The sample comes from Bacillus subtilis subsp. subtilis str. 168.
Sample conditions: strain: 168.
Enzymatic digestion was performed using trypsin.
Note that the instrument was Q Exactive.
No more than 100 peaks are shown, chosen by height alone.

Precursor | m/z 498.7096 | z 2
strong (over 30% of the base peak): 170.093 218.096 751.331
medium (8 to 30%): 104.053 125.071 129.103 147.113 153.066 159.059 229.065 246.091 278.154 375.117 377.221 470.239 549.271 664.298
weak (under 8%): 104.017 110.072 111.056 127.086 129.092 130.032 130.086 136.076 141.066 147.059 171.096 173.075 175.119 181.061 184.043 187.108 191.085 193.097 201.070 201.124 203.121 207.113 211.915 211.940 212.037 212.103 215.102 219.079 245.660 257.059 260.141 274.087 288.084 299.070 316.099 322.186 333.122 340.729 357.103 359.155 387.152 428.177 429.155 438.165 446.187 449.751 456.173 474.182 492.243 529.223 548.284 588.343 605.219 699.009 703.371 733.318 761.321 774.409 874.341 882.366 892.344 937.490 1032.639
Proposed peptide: NMSN[+0.9840]GDVMK
Match probability: 99%
Other contenders: none close
Chemical formula: C38H65N11O16S2
Mass error: -0.6 ppm
Bonds covered: 7 of 8
Protein match: Peptidyl-prolyl cis-trans isomerase B (ppiB, P35137)
Species: Bacillus subtilis
Identified fragments: 751.331 is y7; 218.096 is a2; 278.154 is y2; 129.103 is y1-H2O; 664.298 is y6; 104.053 is imm(M); 147.113 is y1; 549.271 is y5; 246.091 is b2; 229.065 is b2-NH3; 377.221 is y3; 375.117 is int SN[+0.9840]GD; 201.070 is int MS-H2O; 130.086 is y1-NH3; 288.084 is int N[+0.9840]GD; 187.108 is int DV-CO; 733.318 is y7-H2O; 333.122 is b3; 387.152 is int N[+0.9840]GDV; 882.366 is y8; 191.085 is int MS-CO; 316.099 is b3-NH3; 260.141 is y2-H2O; 219.079 is int MS; 215.102 is int DV